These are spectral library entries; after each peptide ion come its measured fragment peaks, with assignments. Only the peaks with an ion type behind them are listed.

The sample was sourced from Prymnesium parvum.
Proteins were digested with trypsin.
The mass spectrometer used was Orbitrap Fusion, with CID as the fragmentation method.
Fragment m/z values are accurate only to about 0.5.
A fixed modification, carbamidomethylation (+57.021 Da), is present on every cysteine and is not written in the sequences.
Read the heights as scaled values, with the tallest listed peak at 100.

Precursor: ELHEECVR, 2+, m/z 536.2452
175.05	3	y1
362.20	6	b3-H2O
380.27	6	b3
381.18	2	b3 isotope
415.13	17	y6^2
434.10	3	y3
471.69	5	y7^2
509.30	2	b4
527.23	100	prec-H2O^2
563.23	6	y4
564.20	2	y4 isotope
692.40	12	y5
693.38	5	y5 isotope
798.35	4	b6
Probability: 99%

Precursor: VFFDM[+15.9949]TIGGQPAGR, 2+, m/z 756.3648
232.19	7	y2
400.26	100	y4
528.30	5	y5
585.35	16	y6
586.27	7	y6 isotope
633.79	9	y12^2
642.33	49	y7
739.32	8	b6-H2O
852.35	6	b7-H2O
856.47	13	y9
870.50	6	b7
1095.36	6	b10-NH3
1112.45	8	b10
Probability: 99%

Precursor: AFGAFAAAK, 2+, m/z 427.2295
130.03	4	y1-NH3
147.13	4	y1
191.12	42	a2
218.22	6	y2
219.15	58	b2
276.11	5	b3
347.20	11	b4
418.28	58	prec-H2O^2
507.32	14	y5
508.21	6	y5 isotope
578.29	5	y6
635.44	100	y7
707.40	5	b8
Probability: 99%

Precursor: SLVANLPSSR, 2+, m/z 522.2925
173.17	16	a2
201.13	24	b2
244.20	10	y2-H2O
300.23	24	b3
371.24	16	b4
422.22	41	y8^2
446.24	100	y4
468.27	9	b5-NH3
485.32	18	b5
513.30	30	prec-H2O^2
559.37	25	y5
580.36	9	b6-H2O
581.32	27	b6-NH3
598.41	35	b6
673.38	30	y6
744.40	50	y7
843.49	34	y8
Probability: 99%